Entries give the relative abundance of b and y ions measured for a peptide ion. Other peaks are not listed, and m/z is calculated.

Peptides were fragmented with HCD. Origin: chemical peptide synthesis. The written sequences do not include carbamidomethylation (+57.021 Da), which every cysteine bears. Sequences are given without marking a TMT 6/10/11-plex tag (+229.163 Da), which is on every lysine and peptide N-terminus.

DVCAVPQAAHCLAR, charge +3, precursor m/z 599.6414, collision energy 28
175.1190 4.0 (y1)
246.1561 1.0 (y2)
328.6685 7.0 (y5++)
345.1971 1.0 (b1)
359.2401 1.0 (y3)
364.1870 3.0 (y6++)
399.7056 4.0 (y7++)
444.2656 4.0 (b2)
463.7349 2.0 (y8++)
512.2613 100.0 (y9++)
519.2708 8.0 (y4)
561.7955 2.0 (y10++)
604.2962 17.0 (b3)
639.8267 2.0 (b10++)
656.3297 13.0 (y5)
675.3333 65.0 (b4)
677.3293 6.0 (y12++)
719.8421 1.0 (b11++)
727.3668 12.0 (y6)
774.4017 65.0 (b5)
798.4039 17.0 (y7)
811.9026 2.0 (b13++)
926.4625 6.0 (y8)
999.5131 1.0 (b7)
1023.5153 40.0 (y9)
1141.5873 1.0 (b9)

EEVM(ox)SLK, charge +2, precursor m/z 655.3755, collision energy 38
359.2128 76.0 (b1)
376.2757 79.0 (y1)
488.2554 100.0 (b2)
489.3598 36.0 (y2)
576.3918 38.0 (y3)
587.3238 46.0 (b3)
723.4272 4.0 (y4)
734.3592 4.0 (b4)
821.3912 4.0 (b5)
822.4957 2.0 (y5)
934.4753 3.0 (b6)
951.5382 2.0 (y6)

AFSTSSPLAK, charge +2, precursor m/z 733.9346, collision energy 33
301.2073 100.0 (b1)
376.2757 80.0 (y1)
447.3128 51.0 (y2)
448.2757 50.0 (b2)
535.3077 30.0 (b3)
560.3969 6.0 (y3)
636.3555 22.0 (b4)
657.4497 82.0 (y4)
723.3875 28.0 (b5)
744.4817 27.0 (y5)
810.4195 36.0 (b6)
831.5137 19.0 (y6)
907.4723 1.0 (b7)
932.5614 14.0 (y7)
1019.5934 20.0 (y8)
1020.5563 16.0 (b8)
1091.5934 11.0 (b9)
1166.6619 17.0 (y9)

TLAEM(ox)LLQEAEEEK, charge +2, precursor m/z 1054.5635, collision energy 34
331.2179 87.0 (b1)
376.2757 100.0 (y1)
444.3019 84.0 (b2)
505.3183 56.0 (y2)
515.3391 77.0 (b3)
634.3609 55.0 (y3)
644.3817 91.0 (b4)
763.4035 35.0 (y4)
791.4171 34.0 (b5)
834.4406 74.0 (y5)
904.5011 39.0 (b6)
963.4832 63.0 (y6)
1017.5852 33.0 (b7)
1091.5417 61.0 (y7)
1145.6438 17.0 (b8)
1204.6259 50.0 (y8)
1274.6864 14.0 (b9)
1317.7100 33.0 (y9)
1345.7235 7.0 (b10)
1593.7880 6.0 (y11)

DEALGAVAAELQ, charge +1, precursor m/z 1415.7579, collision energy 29
147.0764 1.0 (y1)
260.1605 2.0 (y2)
345.1971 10.0 (b1)
460.2402 1.0 (y4)
474.2397 13.0 (b2)
531.2773 2.0 (y5)
545.2769 19.0 (b3)
658.3609 41.0 (b4)
715.3824 22.0 (b5)
786.4195 67.0 (b6)
871.4883 3.0 (y9)
885.4879 100.0 (b7)
956.5250 75.0 (b8)
1027.5621 55.0 (b9)
1071.5681 3.0 (y11)
1156.6047 93.0 (b10)
1269.6888 69.0 (b11)

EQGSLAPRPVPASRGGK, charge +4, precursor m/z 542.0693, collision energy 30
217.1522 3.7 (y2++)
245.6630 7.3 (y3++)
323.7135 3.7 (y4++)
359.2128 21.9 (b1)
366.5591 2.4 (y9+++)
367.2296 3.7 (y5++)
376.2757 11.0 (y1)
433.2972 15.9 (y2)
450.9438 19.5 (y11+++)
451.2745 32.9 (y7++)
474.6228 6.1 (y12+++)
490.3187 84.1 (y3)
500.8087 2.4 (y8++)
512.3175 4.9 (y13+++)
544.2928 6.1 (b3)
549.3351 100.0 (y9++)
559.3196 62.2 (b14+++)
560.3353 17.1 (y15+++)
578.3267 4.9 (b15+++)
583.3300 1.2 (b9++)
603.0215 35.4 (y16+++)
631.3249 34.2 (b4)
632.8642 52.4 (b10++)
681.3906 3.7 (b11++)
716.9091 32.9 (b12++)
744.4089 39.0 (b5)
760.4252 17.1 (b13++)
815.4460 36.6 (b6)
901.5417 2.4 (y7)

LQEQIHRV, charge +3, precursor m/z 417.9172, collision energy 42
118.0863 2.0 (y1)
206.1268 16.0 (y3++)
274.1874 24.0 (y2)
343.2543 100.0 (b1)
411.2463 61.0 (y3)
471.3128 65.0 (b2)
524.3303 23.0 (y4)
600.3555 29.0 (b3)
652.3889 6.0 (y5)
728.4140 6.0 (b4)
781.4315 2.0 (y6)

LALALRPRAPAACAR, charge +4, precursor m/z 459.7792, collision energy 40
175.1190 100.0 (y1)
239.1156 2.0 (y4++)
246.1561 11.0 (y2)
323.1605 5.0 (y6++)
343.2543 46.0 (b1)
374.2554 21.0 (b8+++)
406.1867 21.0 (y3)
414.2914 80.0 (b2)
430.2853 2.0 (b10+++)
434.3025 10.0 (b6++)
453.9644 7.0 (b11+++)
477.2238 35.0 (y4)
477.6434 5.0 (b12+++)
482.8289 4.0 (b7++)
485.2560 35.0 (y9++)
498.6209 9.0 (y14+++)
527.3754 47.0 (b3)
530.9870 5.0 (b13+++)
548.2609 31.0 (y5)
554.6660 2.0 (b14+++)
598.4125 24.0 (b4)
645.3137 32.0 (y6)
655.3671 3.0 (y12++)
680.4429 3.0 (b11++)
711.4966 4.0 (b5)
711.9092 3.0 (y13++)
715.9615 3.0 (b12++)
716.3508 16.0 (y7)
747.4277 9.0 (y14++)

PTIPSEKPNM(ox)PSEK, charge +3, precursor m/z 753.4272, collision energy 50
327.2230 4.0 (b1)
376.2757 36.0 (y1)
428.2707 100.0 (b2)
505.3183 15.0 (y2)
541.3547 41.0 (b3)
592.3503 14.0 (y3)
606.3737 4.0 (b7++)
689.4031 36.0 (y4)
711.9215 1.0 (b9++)
725.4395 5.0 (b5)
854.4821 15.0 (b6)
966.5292 4.0 (y13++)

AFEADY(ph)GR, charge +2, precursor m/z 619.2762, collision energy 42
175.1190 72.0 (y1)
232.1404 17.0 (y2)
301.2073 66.0 (b1)
448.2757 31.0 (b2)
475.1701 100.0 (y3)
577.3184 41.0 (b3)
590.1970 7.0 (y4)
648.3555 14.0 (b4)
661.2341 22.0 (y5)
763.3824 57.0 (b5)
790.2767 4.0 (y6)
937.3452 11.0 (y7)
1006.4120 3.0 (b6)

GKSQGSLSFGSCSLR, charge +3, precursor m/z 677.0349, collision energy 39
175.1190 100.0 (y1)
287.1917 11.0 (b1)
288.2030 9.0 (y2)
322.7284 10.0 (b2++)
366.2444 12.0 (b3++)
375.2350 6.0 (y3)
430.2737 30.0 (b4++)
458.7845 22.0 (b5++)
502.3005 81.0 (b6++)
558.8425 50.0 (b7++)
602.3585 77.0 (b8++)
622.2977 11.0 (y5)
675.8927 26.0 (b9++)
679.3192 35.0 (y6)
704.4034 44.0 (b10++)
747.9195 23.0 (b11++)
826.3876 22.0 (y7)
827.9348 10.0 (b12++)
871.4508 16.0 (b13++)
913.4196 39.0 (y8)
927.9929 24.0 (b14++)
1026.5037 14.0 (y9)
1113.5358 8.0 (y10)
1170.5571 18.0 (y11)

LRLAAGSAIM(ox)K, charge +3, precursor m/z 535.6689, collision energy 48
250.1813 56.1 (b2++)
306.7234 7.3 (b3++)
342.2419 12.2 (b4++)
343.2543 31.7 (b1)
376.2757 100.0 (y1)
377.7605 9.8 (b5++)
406.2712 29.3 (b6++)
449.7872 85.4 (b7++)
485.3058 53.7 (b8++)
499.3554 17.1 (b2)
523.3112 17.1 (y2)
541.8478 9.8 (b9++)
612.4395 2.4 (b3)
636.3952 2.4 (y3)
683.4766 7.3 (b4)
754.5137 4.9 (b5)
811.5352 12.2 (b6)
898.5671 39.0 (b7)
969.6043 26.8 (b8)
1082.6884 2.4 (b9)